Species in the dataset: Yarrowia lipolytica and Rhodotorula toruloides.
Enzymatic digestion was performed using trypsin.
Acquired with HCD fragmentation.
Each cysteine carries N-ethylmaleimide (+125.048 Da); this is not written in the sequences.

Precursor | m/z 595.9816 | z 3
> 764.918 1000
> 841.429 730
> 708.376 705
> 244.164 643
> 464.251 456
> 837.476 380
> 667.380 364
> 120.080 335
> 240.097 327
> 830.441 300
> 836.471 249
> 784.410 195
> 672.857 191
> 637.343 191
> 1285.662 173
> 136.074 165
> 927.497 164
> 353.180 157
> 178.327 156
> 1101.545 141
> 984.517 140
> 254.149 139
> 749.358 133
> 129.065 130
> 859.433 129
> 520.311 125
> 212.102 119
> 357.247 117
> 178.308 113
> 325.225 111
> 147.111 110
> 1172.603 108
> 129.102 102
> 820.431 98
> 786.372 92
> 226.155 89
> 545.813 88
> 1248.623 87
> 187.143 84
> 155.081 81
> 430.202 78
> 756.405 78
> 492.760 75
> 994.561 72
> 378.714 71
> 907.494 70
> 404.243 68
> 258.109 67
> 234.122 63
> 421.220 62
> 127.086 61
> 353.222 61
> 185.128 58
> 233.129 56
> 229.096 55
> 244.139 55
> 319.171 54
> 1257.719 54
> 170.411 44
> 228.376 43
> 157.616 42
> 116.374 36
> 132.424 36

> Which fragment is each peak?
120.080 [immonium F]; 127.086 [internal GP-CO]; 129.102 [y1-H2O]; 136.074 [immonium Y]; 147.111 [y1]; 155.081 [internal GP]; 185.128 [internal LA]; 226.155 [y2-H2O]; 240.097 [b2-H2O]; 244.164 [y2]; 258.109 [b2]; 319.171 [b6-H2O(2+)]; 353.180 [b3-H2O]; 357.247 [y3]; 421.220 [b8-H2O(2+)]; 464.251 [y7(2+)]; 492.760 [y8(2+)]; 520.311 [y4]; 637.343 [b6-H2O]; 667.380 [y5]; 672.857 [y11(2+)]; 708.376 [y12(2+)]; 756.405 [y13-NH3(2+)]; 764.918 [y13(2+)]; 784.410 [b7-H2O]; 830.441 [y6]; 841.429 [b8-H2O]; 859.433 [b8]; 927.497 [y7]; 984.517 [y8]; 1101.545 [b10-H2O]; 1248.623 [b11-H2O]

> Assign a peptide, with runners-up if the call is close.
EQLARGFGPYFYLPK
Confidence: confident, 99%
Competing matches: none

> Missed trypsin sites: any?
Uncut after R5; total 1.

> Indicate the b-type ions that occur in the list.
b2 and b8.

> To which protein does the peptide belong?
Malate synthase (RHTO0S_01e05138g, A0A061AK45, Rhodotorula toruloides), residues 208 to 222 (not unique: other genes encoding it, 2).